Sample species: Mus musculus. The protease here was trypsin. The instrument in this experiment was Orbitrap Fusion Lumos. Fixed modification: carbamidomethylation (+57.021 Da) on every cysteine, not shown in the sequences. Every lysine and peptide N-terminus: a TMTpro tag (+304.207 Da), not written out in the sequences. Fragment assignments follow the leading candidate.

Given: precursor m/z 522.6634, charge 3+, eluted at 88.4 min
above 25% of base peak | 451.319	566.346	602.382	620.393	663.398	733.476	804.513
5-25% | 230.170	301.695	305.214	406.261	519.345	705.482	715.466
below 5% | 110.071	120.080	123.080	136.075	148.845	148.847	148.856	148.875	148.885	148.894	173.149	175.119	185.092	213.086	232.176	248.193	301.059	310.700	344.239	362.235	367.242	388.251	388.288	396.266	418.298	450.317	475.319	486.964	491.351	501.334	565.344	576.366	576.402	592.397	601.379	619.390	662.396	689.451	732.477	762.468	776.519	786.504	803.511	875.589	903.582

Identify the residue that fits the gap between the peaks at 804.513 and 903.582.
Taking the difference yields 99.069, in agreement with valine (V), residue mass 99.068.

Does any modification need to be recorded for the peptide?
No, none to report.

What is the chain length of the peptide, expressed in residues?
The peptide is 9 residues long.

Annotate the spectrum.
  663.398 y_3
  620.393 b_3
  804.513 b_5
  602.382 b_3-H2O
  733.476 b_4
  566.346 y_2
  451.319 y_1
  715.466 b_4-H2O
  519.345 b_2
  406.261 b_1
  305.214 cleaved tag
  705.482 a_4
  185.092 internal PD-CO
  903.582 b_6
  213.086 internal PD
  762.468 y_4
  776.519 a_5
  592.397 a_3
  501.334 b_2-H2O
  786.504 b_5-H2O
  491.351 a_2
  875.589 a_6

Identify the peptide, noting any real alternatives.
TITIAVPDK - 0.99

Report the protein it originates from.
Lysosome-associated membrane glycoprotein 2 (Lamp2, P17047), residues 59 to 67.